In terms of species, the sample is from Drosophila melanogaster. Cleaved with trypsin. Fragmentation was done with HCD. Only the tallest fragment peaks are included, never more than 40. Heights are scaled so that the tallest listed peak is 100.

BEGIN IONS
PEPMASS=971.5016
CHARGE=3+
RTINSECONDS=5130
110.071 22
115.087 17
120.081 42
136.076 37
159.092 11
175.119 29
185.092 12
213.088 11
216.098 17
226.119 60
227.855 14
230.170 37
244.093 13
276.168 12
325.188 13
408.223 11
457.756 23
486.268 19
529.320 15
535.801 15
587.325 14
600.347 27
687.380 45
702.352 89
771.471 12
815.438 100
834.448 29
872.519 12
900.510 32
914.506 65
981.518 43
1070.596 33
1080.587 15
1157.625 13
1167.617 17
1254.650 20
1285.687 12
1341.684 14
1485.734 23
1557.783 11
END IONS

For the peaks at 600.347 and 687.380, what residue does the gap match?
The two peaks differ by 87.033; this matches serine (S), residue mass 87.032.

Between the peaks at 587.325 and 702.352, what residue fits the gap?
Subtraction gives 115.027, which matches the residue mass of aspartate (D) (115.027).

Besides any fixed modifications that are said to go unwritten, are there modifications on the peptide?
Yes. What should be reported: a TMT 6/10/11-plex tag on the N-terminus.

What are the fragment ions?
175.119 -> y1+ | 276.168 -> y2+ | 600.347 -> y5+ | 687.380 -> y6+ | 834.448 -> y7+ | 981.518 -> y8+ | 1080.587 -> y9+ | 1167.617 -> y10+ | 1254.650 -> y11+ | 1341.684 -> y12+ | 1485.734 -> y14+ | 587.325 -> b3+ | 702.352 -> b4+ | 815.438 -> b5+ | 914.506 -> b6+ | 1070.596 -> b8+ | 1157.625 -> b9+ | 1285.687 -> b11+ | 486.268 -> y4-NH3+ | 185.092 -> internal-SP | 216.098 -> internal-SAG | 325.188 -> internal-PVQ | 120.081 -> imm. F | 230.170 -> cleaved tag

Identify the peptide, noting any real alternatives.
[TMT6plex]-DIEDLVGVSAGAAGSSSSVFFSPVQTR (99%)